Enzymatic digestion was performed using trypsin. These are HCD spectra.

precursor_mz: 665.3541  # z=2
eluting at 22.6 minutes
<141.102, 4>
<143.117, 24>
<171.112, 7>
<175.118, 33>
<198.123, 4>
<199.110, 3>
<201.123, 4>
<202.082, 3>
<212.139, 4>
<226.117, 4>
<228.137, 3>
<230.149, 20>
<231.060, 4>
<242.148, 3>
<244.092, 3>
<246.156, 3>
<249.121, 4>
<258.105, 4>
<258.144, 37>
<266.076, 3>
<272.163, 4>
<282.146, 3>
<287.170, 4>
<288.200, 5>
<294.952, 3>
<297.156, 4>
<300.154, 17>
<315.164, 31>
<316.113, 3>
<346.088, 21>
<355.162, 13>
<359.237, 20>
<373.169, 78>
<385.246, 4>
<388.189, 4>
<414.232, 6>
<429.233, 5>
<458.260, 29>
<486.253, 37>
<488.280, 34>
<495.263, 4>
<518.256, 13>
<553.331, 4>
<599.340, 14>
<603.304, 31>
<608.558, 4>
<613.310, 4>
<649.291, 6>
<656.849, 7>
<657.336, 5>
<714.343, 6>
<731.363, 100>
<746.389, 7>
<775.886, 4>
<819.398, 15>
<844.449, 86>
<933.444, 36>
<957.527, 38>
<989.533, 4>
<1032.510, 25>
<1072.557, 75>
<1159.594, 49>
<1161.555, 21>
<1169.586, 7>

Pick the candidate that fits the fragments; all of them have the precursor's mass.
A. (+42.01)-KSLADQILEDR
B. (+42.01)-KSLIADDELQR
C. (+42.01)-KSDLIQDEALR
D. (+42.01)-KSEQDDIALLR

C

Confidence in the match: probable, 95%
Fragment ions: 143.117: a1, 171.112: b1, 175.118: y1, 230.149: a2, 242.148: int IQ, 244.092: int QD, 258.144: b2, 288.200: y2, 316.113: int DEA, 355.162: b3-H2O, 359.237: y3, 373.169: b3, 429.233: int SDLI, 458.260: a4, 486.253: b4, 488.280: y4, 599.340: b5, 603.304: y5, 714.343: y6-NH3, 731.363: y6, 844.449: y7, 957.527: y8, 1072.557: y9, 1159.594: y10